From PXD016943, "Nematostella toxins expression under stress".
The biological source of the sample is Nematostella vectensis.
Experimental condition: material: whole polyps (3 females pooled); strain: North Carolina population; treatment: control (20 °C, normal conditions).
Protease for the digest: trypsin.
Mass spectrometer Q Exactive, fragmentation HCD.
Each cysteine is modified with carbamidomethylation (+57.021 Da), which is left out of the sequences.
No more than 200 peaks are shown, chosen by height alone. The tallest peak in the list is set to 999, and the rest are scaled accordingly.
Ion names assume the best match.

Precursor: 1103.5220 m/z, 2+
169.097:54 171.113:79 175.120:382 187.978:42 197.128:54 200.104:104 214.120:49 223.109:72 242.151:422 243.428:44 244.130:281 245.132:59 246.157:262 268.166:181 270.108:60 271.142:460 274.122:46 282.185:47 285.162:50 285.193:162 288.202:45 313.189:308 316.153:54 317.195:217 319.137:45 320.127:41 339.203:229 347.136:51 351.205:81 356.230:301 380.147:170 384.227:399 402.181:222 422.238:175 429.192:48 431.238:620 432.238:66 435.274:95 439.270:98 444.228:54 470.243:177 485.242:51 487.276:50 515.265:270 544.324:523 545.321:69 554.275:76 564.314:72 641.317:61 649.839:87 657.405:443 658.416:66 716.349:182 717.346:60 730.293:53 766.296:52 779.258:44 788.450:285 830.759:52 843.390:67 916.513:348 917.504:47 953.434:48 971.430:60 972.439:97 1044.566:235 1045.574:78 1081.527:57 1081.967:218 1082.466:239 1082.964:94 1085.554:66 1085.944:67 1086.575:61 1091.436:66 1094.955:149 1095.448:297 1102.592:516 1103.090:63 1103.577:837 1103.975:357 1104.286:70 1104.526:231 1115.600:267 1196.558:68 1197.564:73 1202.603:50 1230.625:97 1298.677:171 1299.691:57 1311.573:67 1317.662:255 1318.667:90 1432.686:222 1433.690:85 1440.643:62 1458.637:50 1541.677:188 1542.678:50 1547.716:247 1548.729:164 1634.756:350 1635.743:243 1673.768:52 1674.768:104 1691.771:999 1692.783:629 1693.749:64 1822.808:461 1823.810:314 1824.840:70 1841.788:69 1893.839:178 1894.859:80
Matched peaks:
175.120  y1
246.157  y2
317.195  y3
431.238  y4
544.324  y5
657.405  y6
788.450  y7
916.513  y8
1044.566  y9
1115.600  y10
1230.625  y11
1317.662  y12
1432.686  y13
1547.716  y14
1634.756  y15
1691.771  y16
1822.808  y17
1893.839  y18
171.113  b2
242.151  b3
313.189  b4
384.227  b5
515.265  b6
1091.436  b12
1673.768  y16-H2O
1674.768  y16-NH3
554.275  b7-H2O
641.317  b8-H2O
285.193  a4
356.230  a5
200.104  int. AQ
214.120  int. AAA
245.132  int. ML
271.142  int. GAAA
274.122  int. AAM
432.238  y4 13C
1045.574  y9 13C
1318.667  y12 13C
1433.690  y13 13C
1548.729  y14 13C
1692.783  y16 13C
1823.810  y17 13C
Putative peptide: LGAAAMGSDDSDAQQMLLNAAR [99%]
Elemental formula: C88H148N28O34S2
Error: +6.4 ppm
Intensity explained: 57%
Backbone bonds with an ion: 20 of 21
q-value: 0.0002
From protein: Talin (NEMVEDRAFT_v1g159935, A7RL15)
Species: Nematostella vectensis